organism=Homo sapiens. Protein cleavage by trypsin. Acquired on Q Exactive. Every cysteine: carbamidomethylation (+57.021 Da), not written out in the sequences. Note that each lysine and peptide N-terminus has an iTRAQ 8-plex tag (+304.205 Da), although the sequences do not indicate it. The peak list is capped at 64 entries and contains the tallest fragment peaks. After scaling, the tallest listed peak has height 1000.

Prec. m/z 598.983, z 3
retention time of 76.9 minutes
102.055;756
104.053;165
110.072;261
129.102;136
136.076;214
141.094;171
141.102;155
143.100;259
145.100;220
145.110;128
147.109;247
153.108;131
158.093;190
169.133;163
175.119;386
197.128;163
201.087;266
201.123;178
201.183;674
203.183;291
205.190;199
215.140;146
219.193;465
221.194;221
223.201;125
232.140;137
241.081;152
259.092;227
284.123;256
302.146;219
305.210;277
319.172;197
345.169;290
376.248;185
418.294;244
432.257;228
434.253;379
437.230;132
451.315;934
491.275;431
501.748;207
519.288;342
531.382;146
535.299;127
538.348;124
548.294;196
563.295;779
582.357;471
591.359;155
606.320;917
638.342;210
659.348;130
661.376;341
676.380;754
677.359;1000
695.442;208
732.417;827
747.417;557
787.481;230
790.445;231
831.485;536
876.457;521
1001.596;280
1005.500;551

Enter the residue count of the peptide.
14 residues.

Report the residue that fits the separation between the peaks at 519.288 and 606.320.
Delta = 87.032; match: serine (S) (residue mass 87.032).

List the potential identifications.
EELAEELASSLSGR, 0.99

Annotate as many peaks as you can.
175.119 is y1 | 232.140 is y2 | 319.172 is y3 | 432.257 is y4 | 519.288 is y5 | 606.320 is y6 | 677.359 is y7 | 790.445 is y8 | 434.253 is b1 | 563.295 is b2 | 676.380 is b3 | 747.417 is b4 | 876.457 is b5 | 1005.500 is b6 | 158.093 is y1-NH3 | 302.146 is y3-NH3 | 659.348 is y7-H2O | 535.299 is a2 | 102.055 is imm. E | 305.210 is intact tag